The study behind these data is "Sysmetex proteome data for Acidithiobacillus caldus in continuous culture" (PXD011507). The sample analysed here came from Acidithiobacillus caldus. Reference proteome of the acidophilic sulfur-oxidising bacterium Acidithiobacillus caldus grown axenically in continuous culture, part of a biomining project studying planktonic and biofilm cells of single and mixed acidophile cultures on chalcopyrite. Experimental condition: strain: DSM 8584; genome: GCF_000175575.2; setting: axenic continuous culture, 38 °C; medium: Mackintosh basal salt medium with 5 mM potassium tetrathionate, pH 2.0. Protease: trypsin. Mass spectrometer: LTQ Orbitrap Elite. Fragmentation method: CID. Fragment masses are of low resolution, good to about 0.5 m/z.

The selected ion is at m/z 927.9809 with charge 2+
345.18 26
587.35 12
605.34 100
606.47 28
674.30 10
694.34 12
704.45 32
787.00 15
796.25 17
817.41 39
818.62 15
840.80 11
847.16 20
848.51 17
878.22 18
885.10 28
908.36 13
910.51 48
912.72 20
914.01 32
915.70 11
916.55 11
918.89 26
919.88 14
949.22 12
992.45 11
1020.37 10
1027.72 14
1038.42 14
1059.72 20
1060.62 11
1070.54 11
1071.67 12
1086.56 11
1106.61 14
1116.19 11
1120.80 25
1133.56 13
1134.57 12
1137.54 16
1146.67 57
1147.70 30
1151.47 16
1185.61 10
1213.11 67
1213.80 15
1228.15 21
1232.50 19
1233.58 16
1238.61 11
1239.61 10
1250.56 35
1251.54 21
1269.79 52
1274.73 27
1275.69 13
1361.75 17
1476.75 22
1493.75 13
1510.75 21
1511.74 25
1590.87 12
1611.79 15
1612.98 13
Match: TYNDSQSELLVFLTPK
Reliability: 0.99
Modifications: none
Formula: C84H131N19O28
Calculated monoisotopic mass: 1853.9411 Da
Mass error: +3.3 ppm
Matched intensity: 54%
Cleavages seen: 11 of 15
Source protein: Fimbrial protein (BAE30_09295, A0A1E7YUJ3)
Location: 568-583
Measured neutral mass: 1853.947 Da
Identified fragments: 345.18 [y3] | 587.35 [y5-18] | 605.34 [y5] | 606.47 [y5 M+1] | 704.45 [y6] | 796.25 [b7] | 817.41 [y7] | 908.36 [b8-17] | 918.89 [precursor-18^2] | 1020.37 [b9-18] | 1038.42 [b9] | 1059.72 [y9] | 1060.62 [y9 M+1] | 1133.56 [b10-18] | 1134.57 [b10-18 M+1] | 1146.67 [y10] | 1147.70 [y10 M+1] | 1151.47 [b10] | 1232.50 [b11-18] | 1250.56 [b11] | 1251.54 [b11 M+1] | 1274.73 [y11] | 1275.69 [y11 M+1] | 1361.75 [y12] | 1476.75 [y13] | 1493.75 [b13-17] | 1510.75 [b13] | 1511.74 [b13 M+1] | 1590.87 [y14] | 1611.79 [b14] | 1612.98 [b14 M+1]